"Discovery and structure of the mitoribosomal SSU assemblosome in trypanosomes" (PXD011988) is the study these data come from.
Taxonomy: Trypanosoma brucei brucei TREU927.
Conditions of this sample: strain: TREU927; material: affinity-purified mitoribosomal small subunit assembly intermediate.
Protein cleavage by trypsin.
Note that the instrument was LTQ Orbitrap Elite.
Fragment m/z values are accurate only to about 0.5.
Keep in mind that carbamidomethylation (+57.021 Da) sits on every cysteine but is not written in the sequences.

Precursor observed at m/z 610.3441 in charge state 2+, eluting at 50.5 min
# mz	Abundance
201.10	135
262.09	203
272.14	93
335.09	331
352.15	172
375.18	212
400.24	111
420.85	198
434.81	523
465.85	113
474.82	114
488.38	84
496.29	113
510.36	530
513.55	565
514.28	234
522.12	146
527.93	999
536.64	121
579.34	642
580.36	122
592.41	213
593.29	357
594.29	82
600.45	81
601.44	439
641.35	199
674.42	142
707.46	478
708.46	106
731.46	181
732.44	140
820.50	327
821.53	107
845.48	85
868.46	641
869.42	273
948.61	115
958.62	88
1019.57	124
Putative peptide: SLAQLQGFLSR
Certainty: 0.99
Theoretical neutral mass: 1218.6721 Da; Error: +1.3 ppm; Bond coverage: 7 of 10; Protein match: RESC1/2 CYTH-like domain-containing protein (Tb07.22O10.680, Q57XL7); Residues: 62-72; Taxon: Trypanosoma brucei; Measured neutral mass: 1218.674 Da; Residues whose order the peaks leave open: S1-L2, G7-F8, S10-R11
Assigned peaks: 262.09 -> y2; 375.18 -> y3; 579.34 -> y5; 707.46 -> y6; 820.50 -> y7; 948.61 -> y8; 474.82 -> y8²⁺; 1019.57 -> y9; 510.36 -> y9²⁺; 201.10 -> b2; 272.14 -> b3; 400.24 -> b4; 641.35 -> b6; 845.48 -> b8; 958.62 -> b9; 496.29 -> b5-NH3; 601.44 -> precursor-H2O²⁺; 580.36 -> y5 iso1; 708.46 -> y6 iso1; 821.53 -> y7 iso1